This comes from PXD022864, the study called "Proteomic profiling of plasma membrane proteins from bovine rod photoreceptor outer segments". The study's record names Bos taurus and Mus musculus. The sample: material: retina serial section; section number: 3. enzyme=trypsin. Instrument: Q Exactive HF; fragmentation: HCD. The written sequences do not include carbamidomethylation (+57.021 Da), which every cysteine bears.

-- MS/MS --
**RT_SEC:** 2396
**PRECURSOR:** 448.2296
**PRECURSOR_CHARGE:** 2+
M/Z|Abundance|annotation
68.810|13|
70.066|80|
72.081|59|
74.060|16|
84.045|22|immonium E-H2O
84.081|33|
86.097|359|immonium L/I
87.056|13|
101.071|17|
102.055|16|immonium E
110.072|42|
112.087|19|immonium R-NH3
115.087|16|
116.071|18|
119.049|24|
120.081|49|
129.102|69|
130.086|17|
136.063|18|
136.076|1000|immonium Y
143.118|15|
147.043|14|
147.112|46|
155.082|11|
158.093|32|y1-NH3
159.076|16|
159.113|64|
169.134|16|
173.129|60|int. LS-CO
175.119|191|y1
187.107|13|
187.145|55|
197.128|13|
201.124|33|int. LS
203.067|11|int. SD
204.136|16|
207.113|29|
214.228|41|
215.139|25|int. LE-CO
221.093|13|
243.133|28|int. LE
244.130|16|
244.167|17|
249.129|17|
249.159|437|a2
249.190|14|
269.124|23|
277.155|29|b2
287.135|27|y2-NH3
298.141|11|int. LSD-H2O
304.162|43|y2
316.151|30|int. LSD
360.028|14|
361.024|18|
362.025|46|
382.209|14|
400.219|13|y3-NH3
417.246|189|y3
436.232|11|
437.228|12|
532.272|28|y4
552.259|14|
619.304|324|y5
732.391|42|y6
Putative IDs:
1) YLSDLER (99%)
Modified residues: none
Explained intensity: 74%
Cleavages seen: 6 of 6
Precursor neutral mass: 894.445 Da
Specificity: one end was not made by the enzyme